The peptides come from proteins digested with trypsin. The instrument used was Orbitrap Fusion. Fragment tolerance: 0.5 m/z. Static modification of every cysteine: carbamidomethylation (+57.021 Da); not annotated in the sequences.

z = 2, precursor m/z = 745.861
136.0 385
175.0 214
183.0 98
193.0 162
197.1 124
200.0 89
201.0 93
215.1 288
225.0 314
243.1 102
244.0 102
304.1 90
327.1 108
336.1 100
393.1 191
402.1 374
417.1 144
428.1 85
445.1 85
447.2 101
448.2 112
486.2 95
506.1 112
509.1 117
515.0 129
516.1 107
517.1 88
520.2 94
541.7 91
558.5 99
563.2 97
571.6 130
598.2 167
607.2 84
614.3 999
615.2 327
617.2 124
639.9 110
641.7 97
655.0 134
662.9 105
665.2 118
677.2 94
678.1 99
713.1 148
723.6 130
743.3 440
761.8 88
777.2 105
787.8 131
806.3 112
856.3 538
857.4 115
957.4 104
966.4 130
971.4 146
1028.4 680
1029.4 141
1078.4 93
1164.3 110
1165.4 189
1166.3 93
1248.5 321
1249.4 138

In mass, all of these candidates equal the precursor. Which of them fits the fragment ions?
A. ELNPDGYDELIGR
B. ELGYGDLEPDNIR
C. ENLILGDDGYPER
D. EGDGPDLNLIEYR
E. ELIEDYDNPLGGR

Answer: B
The number of matched b and y ions is 3 for A, 13 for B, 4 for C, 2 for D and 4 for E.

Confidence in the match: 99%
Labelled peaks:
175.0,y_1 +R
402.1,y_3 +NI
517.1,y_4 +D
614.3,y_5 +P
743.3,y_6 +E
856.3,y_7 +L
971.4,y_8 +D
486.2,y_8^2
1028.4,y_9 +G
1248.5,y_11 +GY
243.1,b_2 +EL
520.2,b_5 +GYG
225.0,b_2-18
445.1,b_4-18
617.2,b_6-18
215.1,a_2
136.0,imm Y
615.2,y_5 M+1
857.4,y_7 M+1
1029.4,y_9 M+1
1249.4,y_11 M+1